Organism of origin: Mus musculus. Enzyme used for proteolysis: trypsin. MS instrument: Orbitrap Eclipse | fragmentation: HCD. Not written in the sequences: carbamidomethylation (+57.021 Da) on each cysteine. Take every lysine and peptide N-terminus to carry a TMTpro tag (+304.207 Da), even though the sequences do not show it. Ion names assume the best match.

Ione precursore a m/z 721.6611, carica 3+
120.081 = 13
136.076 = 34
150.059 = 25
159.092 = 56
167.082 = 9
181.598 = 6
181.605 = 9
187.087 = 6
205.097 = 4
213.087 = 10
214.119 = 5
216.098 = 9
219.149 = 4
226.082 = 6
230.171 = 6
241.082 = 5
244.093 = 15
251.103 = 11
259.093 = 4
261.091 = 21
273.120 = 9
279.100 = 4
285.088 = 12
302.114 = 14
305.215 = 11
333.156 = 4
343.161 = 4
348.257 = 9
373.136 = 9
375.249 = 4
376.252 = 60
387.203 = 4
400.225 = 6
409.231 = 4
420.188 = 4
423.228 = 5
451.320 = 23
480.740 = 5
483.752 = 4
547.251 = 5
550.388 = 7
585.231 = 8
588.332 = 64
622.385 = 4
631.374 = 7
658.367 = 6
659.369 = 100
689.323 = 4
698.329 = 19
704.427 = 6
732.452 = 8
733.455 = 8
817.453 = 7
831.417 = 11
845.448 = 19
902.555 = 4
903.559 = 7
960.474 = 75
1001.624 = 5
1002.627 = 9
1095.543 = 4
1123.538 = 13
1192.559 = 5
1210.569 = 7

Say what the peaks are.
150.059 = y1 +M, 279.100 = y2 +E, 376.252 = b1 +A, 588.332 = b3 +PD, 659.369 = b4 +A, 845.448 = b5 +W, 960.474 = b6 +D, 1123.538 = b7 +Y, 1210.569 = b8 +S, 261.091 = y2-H2O, 1192.559 = b8-H2O, 348.257 = a1, 631.374 = a4, 817.453 = a5, 1095.543 = a7, 205.097 = internal GF, 213.087 = internal PD, 214.119 = internal VN, 216.098 = internal SQ, 226.082 = internal NE-H2O, 241.082 = internal EE-H2O, 244.093 = internal NE, 251.103 = internal YS, 259.093 = internal EE, 273.120 = internal SQG, 302.114 = internal WD, 333.156 = internal QGF, 343.161 = internal VNE, 373.136 = internal NEE, 420.188 = internal SQGF, 585.231 = internal PDAWD, 120.081 = imm F, 136.076 = imm Y, 159.092 = imm W, 305.215 = cleaved tag

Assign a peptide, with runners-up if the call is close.
APDAWDYSQGFVNEEM
Est. probability: 99%